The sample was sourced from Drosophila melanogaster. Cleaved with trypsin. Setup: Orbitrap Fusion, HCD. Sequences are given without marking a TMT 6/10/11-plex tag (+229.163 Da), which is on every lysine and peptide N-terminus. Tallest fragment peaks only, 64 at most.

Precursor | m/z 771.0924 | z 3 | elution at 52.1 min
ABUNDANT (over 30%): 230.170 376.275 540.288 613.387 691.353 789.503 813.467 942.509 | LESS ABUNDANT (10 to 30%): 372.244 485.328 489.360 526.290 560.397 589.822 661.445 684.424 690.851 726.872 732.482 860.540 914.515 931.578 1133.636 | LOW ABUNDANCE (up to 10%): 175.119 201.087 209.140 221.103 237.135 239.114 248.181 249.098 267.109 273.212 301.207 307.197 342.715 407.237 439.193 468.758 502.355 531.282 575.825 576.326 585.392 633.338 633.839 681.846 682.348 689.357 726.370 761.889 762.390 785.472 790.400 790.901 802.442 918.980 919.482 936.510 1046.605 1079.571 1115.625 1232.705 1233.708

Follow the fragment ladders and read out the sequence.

The precursor is at m/z 771.0924, its charge is 3+, and its neutral mass is 2310.255 Da.

y ions read from the C-terminal end; the starting point is water plus a proton (19.018):
y1 376.275: +357.257 = K(+229.16)
y2 489.360: +113.085 = L/I
y3 560.397: +71.037 = A
y4 661.445: +101.048 = T
y5 732.482: +71.037 = A
y6 789.503: +57.021 = G
y7 860.540: +71.037 = A
y8 931.578: +71.038 = A
y9 1046.605: +115.027 = D
y10 1133.636: +87.031 = S
y11 1232.705: +99.069 = V
MH+ - last y ion: 1078.56 = unidentified residues

Reading the b ions from the N-terminus, with a proton (1.007) as the start:
b1 301.207: +300.200 = A with the terminal +229.16
b2 372.244: +71.037 = A
b3 485.328: +113.084 = L/I
b4 613.387: +128.059 = Q
b5 684.424: +71.037 = A
b6 813.467: +129.043 = E
b7 942.509: +129.042 = E
b8 1079.571: +137.062 = H

The peptide in the match is AALQAEEHVSDAAGATALK, at 2310.259 Da by calculation. Caveat: nothing in these steps tells L from I.

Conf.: 99%
Assignments: 201.09 = internal AE; 209.14 = internal HV-28; 230.17 = tag ion; 237.14 = internal HV; 239.11 = internal EH-28; 249.10 = internal EH-18; 267.11 = internal EH; 273.21 = a(1); 301.21 = b(1); 372.24 = b(2); 376.28 = y(1); 439.19 = internal HVSD; 485.33 = b(3); 489.36 = y(2); 531.28 = b(8)-18^2+; 540.29 = b(8)^2+; 560.40 = y(3); 585.39 = a(4); 589.82 = b(9)^2+; 613.39 = b(4); 633.34 = b(10)^2+; 633.84 = b(10)^2+ isotope; 661.45 = y(4); 681.85 = b(11)-18^2+; 682.35 = b(11)-18^2+ isotope; 684.42 = b(5); 690.85 = b(11)^2+; 691.35 = b(11)^2+ isotope; 726.37 = b(12)^2+; 726.87 = b(12)^2+ isotope; 732.48 = y(5); 761.89 = b(13)^2+; 762.39 = b(13)^2+ isotope; 785.47 = a(6); 789.50 = y(6); 790.40 = b(14)^2+; 790.90 = b(14)^2+ isotope; 813.47 = b(6); 860.54 = y(7); 914.52 = a(7); 931.58 = y(8); 942.51 = b(7); 1046.61 = y(9); 1079.57 = b(8); 1115.63 = y(10)-18; 1133.64 = y(10); 1232.71 = y(11); 1233.71 = y(11) isotope